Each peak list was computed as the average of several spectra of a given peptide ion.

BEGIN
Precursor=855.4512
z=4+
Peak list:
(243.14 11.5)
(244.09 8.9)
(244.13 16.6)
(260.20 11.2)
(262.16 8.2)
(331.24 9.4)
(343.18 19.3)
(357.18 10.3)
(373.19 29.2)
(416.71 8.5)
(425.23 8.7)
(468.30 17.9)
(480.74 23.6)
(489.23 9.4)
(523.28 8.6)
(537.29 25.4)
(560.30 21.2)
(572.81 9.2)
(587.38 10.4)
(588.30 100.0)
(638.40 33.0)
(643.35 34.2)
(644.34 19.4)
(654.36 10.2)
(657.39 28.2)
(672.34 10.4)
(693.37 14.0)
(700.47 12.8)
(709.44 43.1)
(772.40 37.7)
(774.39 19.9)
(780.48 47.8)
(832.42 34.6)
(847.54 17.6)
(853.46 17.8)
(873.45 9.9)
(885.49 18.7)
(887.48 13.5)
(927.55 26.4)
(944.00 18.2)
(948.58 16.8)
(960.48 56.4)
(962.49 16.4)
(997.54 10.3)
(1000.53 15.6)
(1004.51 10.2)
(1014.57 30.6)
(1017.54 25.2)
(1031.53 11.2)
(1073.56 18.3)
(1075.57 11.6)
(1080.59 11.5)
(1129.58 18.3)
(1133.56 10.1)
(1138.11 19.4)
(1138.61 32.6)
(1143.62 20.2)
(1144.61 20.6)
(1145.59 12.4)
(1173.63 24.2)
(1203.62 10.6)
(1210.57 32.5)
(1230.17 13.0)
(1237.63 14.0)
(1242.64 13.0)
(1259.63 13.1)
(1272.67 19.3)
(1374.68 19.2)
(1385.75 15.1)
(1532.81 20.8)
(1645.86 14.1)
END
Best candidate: SRMNVPFQLADSALDKLFLEESFAAGLHALK, 99%
Formula: C155H244N40O45S; Theoretical neutral mass: 3417.7755 Da; Matched intensity: 65%; Cleavages seen: 20 of 30; Organism: Escherichia coli; Order not shown by the fragments: S1-N4, S12-L17, G26-L27, L30-K31
What each peak is:
mz,ion
243.14,internal-LE
244.13,internal-DK
260.20,y2
331.24,y3
343.18,b6++
357.18,b3-H2O
373.19,internal-PFQ
416.71,b7++
468.30,y4
480.74,b8++
489.23,b4
537.29,b9++
560.30,a5
572.81,b10++
588.30,b5
638.40,y6
672.34,internal-PFQLAD
693.37,y13++
709.44,y7
780.48,y8
832.42,b7
927.55,y9
944.00,b17++
960.48,b8
1014.57,y10
1017.54,b18++
1073.56,b9
1080.59,y20++
1129.58,b20-H2O++
1138.11,y21++
1138.61,b20++
1143.62,y11
1144.61,b10
1173.63,y22++
1230.17,y23++
1237.63,b22-H2O++
1259.63,b11
1272.67,y12
1385.75,y13
1532.81,y14

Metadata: Sample species: Escherichia coli. The fragments were produced by HCD.